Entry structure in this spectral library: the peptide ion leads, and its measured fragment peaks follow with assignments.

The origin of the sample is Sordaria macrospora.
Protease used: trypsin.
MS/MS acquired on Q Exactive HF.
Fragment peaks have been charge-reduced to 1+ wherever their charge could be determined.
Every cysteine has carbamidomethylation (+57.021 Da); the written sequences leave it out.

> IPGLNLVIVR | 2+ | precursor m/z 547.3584
78.29 → 60
86.10 → 999 <immonium L/I>
120.08 → 65
136.08 → 104
155.08 → 291 <int. PG>
155.87 → 71
175.12 → 74 <y1>
183.15 → 114 <a2>
268.17 → 96 <b3>
486.34 → 76 <y4>
713.47 → 201 <y6>
883.57 → 226 <y8>
Confidence: 99%

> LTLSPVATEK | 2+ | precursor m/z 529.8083
74.06 → 24 <immonium T>
84.05 → 53 <immonium E-18>
84.08 → 59 <immonium K-17>
86.10 → 999 <immonium L/I>
88.04 → 22
101.07 → 21
102.06 → 61 <immonium E>
110.07 → 44
115.09 → 41
120.08 → 43
125.11 → 42
129.10 → 124 <y1-18>
130.09 → 48 <y1-17>
133.06 → 16
136.08 → 151
142.12 → 86
143.08 → 20
143.12 → 52 <int. VA-28>
147.11 → 66 <y1>
152.11 → 24
155.08 → 20
157.10 → 14
157.13 → 45
159.08 → 14
169.10 → 15
169.13 → 59
171.11 → 174 <int. VA>
173.13 → 54 <int. LS-28>
175.12 → 123
185.13 → 46
185.17 → 23
187.14 → 256 <a2>
197.13 → 165 <b2-18>
200.10 → 39
201.12 → 66 <int. LS>
207.11 → 23
213.16 → 14
214.12 → 16
215.14 → 184 <b2>
222.51 → 23
223.11 → 19
226.12 → 20
231.10 → 57 <int. TE>
242.15 → 112
258.15 → 18 <y2-18>
268.17 → 43 <int. PVA>
271.14 → 40
277.89 → 16
285.19 → 17
299.17 → 37
310.21 → 48 <b3-18>
313.19 → 44
369.18 → 21
375.24 → 23
448.24 → 40 <y4>
504.28 → 14
575.32 → 100
644.36 → 144 <y6>
674.38 → 101
731.40 → 71 <y7>
732.39 → 14
745.42 → 81
816.46 → 19
844.47 → 78 <y8>
Confidence: 99%